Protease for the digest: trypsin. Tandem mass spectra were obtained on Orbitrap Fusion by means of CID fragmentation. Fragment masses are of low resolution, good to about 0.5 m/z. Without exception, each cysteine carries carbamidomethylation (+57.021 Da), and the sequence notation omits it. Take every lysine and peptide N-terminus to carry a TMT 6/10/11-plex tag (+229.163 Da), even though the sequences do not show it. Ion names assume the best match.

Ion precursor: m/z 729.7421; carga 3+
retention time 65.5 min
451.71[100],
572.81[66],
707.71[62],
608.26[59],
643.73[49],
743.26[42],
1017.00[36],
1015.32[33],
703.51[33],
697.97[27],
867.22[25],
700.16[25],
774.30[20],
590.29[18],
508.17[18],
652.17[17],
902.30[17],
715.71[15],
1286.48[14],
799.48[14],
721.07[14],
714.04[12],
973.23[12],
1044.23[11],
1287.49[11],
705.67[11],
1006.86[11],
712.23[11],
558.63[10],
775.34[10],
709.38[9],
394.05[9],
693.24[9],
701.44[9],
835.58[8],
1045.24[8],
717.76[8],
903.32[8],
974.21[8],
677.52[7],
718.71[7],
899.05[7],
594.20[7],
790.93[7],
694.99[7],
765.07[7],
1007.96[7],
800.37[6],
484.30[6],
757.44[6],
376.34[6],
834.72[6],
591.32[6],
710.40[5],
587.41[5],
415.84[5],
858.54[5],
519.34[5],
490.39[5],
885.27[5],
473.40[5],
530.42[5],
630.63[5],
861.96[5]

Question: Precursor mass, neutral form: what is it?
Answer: Taking the proton mass 1.00728 off the m/z and then multiplying by 3 gives 2186.204 Da.

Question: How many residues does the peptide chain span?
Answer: 16 residues in total.

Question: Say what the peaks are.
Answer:
b3++: 394.05
y8++: 451.71
b5++: 508.17
b6++: 572.81
y5: 590.29
y5 13C: 591.32
b7++: 608.26
y12++ or b8++: 643.73
y13++: 701.44
y6: 703.51
b9++: 707.71
b10++: 743.26
y7: 774.30
y7 13C: 775.34
b11++: 799.48
y8-NH3: 885.27
b13++: 899.05
y8: 902.30
y8 13C: 903.32
y9: 973.23
y9 13C: 974.21
b15++: 1006.86
y10: 1044.23
y10 13C: 1045.24
y12: 1286.48
y12 13C: 1287.49

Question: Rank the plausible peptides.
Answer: KAQDLEAAQALAQSER (confident)

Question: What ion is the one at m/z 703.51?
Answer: The ion y6 accounts for m/z 703.51: the last 6 residues (LAQSER), charge 1+.

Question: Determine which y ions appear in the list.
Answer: y5, y6, y7, y8, y9, y10, y12 and y13.

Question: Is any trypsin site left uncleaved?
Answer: 1 in total, after K1.

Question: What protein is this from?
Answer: Unconventional myosin-Vb (MYO5B, Q9ULV0), residues 1433 to 1448.